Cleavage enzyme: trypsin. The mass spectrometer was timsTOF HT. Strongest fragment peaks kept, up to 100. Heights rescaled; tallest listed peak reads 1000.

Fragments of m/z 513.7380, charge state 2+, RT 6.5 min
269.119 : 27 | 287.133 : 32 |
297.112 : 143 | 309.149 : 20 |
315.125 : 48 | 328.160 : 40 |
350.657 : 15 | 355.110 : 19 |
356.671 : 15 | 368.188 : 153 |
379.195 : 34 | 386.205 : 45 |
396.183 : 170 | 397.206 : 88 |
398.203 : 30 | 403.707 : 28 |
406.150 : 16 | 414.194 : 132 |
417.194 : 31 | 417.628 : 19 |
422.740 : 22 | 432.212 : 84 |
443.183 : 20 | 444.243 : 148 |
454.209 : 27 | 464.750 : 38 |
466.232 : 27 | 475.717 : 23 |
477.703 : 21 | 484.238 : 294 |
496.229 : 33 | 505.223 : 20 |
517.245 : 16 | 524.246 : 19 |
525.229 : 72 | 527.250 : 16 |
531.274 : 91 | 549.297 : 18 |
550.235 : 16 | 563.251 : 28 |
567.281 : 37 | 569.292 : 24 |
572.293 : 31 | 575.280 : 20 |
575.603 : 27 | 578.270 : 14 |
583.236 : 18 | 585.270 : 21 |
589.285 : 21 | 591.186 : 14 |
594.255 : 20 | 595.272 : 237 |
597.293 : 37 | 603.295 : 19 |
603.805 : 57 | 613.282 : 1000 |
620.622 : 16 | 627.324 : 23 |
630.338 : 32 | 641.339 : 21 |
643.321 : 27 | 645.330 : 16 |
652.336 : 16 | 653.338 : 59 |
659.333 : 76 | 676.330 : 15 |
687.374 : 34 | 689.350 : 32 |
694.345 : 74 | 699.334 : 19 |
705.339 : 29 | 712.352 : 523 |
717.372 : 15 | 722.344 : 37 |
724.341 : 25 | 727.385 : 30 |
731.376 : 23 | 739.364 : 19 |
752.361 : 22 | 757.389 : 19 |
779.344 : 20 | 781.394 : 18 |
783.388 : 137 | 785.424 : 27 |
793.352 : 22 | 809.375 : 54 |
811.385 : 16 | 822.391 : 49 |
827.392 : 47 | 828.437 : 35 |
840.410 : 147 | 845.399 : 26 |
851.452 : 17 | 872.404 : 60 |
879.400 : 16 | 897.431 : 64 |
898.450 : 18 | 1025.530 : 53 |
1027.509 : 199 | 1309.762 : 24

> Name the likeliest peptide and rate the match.
- EGGAVESKSY (high, 99%)

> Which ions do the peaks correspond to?
397.206 = y3 | 484.238 = y4 | 613.282 = y5 | 712.352 = y6 | 783.388 = y7 | 840.410 = y8 | 897.431 = y9 | 315.125 = b4 | 414.194 = b5 | 845.399 = b9 | 379.195 = y3-H2O | 466.232 = y4-H2O | 595.272 = y5-H2O | 694.345 = y6-H2O | 822.391 = y8-H2O | 396.183 = b5-H2O | 525.229 = b6-H2O | 827.392 = b9-H2O | 287.133 = a4 | 386.205 = a5 | 505.223 = precursor-NH3^2 | 444.243 = int(VESK)

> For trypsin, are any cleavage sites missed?
The count is 1, after K8.